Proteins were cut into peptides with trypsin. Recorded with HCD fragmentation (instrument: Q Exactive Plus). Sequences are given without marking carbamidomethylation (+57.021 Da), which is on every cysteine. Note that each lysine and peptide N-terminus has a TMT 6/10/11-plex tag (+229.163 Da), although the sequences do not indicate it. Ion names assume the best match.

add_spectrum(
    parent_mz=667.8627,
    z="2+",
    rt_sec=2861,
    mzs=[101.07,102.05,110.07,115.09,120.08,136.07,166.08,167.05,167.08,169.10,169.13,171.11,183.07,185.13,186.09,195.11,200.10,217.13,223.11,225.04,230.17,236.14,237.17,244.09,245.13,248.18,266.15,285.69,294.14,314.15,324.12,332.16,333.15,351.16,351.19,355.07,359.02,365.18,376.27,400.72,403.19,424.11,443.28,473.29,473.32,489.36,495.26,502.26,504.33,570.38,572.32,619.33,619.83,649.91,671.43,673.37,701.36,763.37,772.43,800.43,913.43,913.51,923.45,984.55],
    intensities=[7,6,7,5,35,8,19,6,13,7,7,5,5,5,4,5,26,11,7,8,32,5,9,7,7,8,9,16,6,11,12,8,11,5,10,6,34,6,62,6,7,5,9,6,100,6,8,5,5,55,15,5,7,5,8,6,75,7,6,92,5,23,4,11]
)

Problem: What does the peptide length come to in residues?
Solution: A total of 10 residues.

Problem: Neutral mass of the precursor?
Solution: The neutral mass is 1333.711 Da, from (m/z − 1.00728) × 2.

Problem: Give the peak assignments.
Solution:
* 166.08 = y1 +F
* 223.11 = y2 +G
* 351.16 = y3 +Q
* 443.28 = b2 +NV
* 572.32 = b3 +E
* 701.36 = b4 +E
* 800.43 = b5 +V
* 913.51 = b6 +I
* 984.55 = b7 +A
* 333.15 = y3-H2O
* 772.43 = a5
* 101.07 = imm Q
* 102.05 = imm E
* 120.08 = imm F
* 230.17 = intact tag

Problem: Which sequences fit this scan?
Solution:
  NVEEVIAQGF	high, 99%

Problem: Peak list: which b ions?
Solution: b2, b3, b4, b5, b6 and b7.

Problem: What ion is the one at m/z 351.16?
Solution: m/z 351.16 is identified as y3, representing the last 3 residues (QGF), charge 1+.

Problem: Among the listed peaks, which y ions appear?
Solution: y1, y2 and y3.

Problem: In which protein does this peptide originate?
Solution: Large ribosomal subunit protein P2 (rplp2b, A7E2K4), residues 50 to 59.